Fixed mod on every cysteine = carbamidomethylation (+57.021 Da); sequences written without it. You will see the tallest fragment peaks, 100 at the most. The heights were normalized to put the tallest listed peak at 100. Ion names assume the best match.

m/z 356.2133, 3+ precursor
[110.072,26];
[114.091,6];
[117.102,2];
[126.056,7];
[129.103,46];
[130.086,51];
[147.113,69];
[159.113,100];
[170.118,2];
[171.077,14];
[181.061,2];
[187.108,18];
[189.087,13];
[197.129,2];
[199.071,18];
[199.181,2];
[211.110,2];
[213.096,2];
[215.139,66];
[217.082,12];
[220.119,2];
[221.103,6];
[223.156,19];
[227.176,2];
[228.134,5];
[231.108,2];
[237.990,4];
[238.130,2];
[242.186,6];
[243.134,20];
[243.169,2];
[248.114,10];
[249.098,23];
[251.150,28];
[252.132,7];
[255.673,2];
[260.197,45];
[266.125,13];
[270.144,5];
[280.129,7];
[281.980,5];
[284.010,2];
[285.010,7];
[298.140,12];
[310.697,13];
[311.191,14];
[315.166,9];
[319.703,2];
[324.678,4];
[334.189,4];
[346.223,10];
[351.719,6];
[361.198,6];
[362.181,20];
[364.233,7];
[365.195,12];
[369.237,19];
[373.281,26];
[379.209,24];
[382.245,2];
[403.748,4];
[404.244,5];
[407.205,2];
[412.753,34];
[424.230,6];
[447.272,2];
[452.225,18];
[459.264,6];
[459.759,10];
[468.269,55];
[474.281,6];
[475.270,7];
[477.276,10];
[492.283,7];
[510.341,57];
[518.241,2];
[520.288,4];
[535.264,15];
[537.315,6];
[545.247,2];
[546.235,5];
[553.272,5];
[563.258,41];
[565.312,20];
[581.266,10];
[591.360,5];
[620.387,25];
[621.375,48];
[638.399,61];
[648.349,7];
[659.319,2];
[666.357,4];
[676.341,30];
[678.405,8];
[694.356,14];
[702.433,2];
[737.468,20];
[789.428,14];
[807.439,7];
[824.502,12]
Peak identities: {"110.07": "immonium H", "129.10": "y1-H2O", "130.09": "y1-NH3", "147.11": "y1", "159.11": "int SV-CO", "187.11": "int SV", "189.09": "int ES-CO", "199.07": "int ES-H2O", "199.18": "int IL-CO", "215.14": "a2", "217.08": "int ES", "223.16": "int HI-CO", "227.18": "int IL", "228.13": "int VQ", "238.13": "int QH-CO", "242.19": "y2-H2O", "243.13": "b2", "243.17": "y2-NH3", "251.15": "int HI", "255.67": "y4^2", "260.20": "y2", "266.13": "int QH", "311.19": "y5-NH3^2", "315.17": "int SVQ", "319.70": "y5^2", "364.23": "int HIL", "365.20": "int VQH", "369.24": "y6^2", "373.28": "y3", "379.21": "int QHI", "403.75": "y7-H2O^2", "404.24": "y7-NH3^2", "412.75": "y7^2", "452.23": "int SVQH", "468.27": "y8-H2O^2", "477.28": "y8^2", "510.34": "y4", "621.38": "y5-NH3", "638.40": "y5", "666.36": "a6", "676.34": "b6-H2O", "694.36": "b6", "737.47": "y6", "789.43": "b7-H2O", "807.44": "b7", "824.50": "y7"}
Proposed peptide: IESVQHILK 99%
Theoretical neutral mass: 1065.6182 Da | Cleavages seen: 8 of 8 | Protein: Mitochondrial genome maintenance exonuclease 1 (MGME1, Q9BQP7) | Residues: 206-214 | Order not fixed by the main ion series: none

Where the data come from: Taxonomy: Homo sapiens. The data were collected using HCD fragmentation.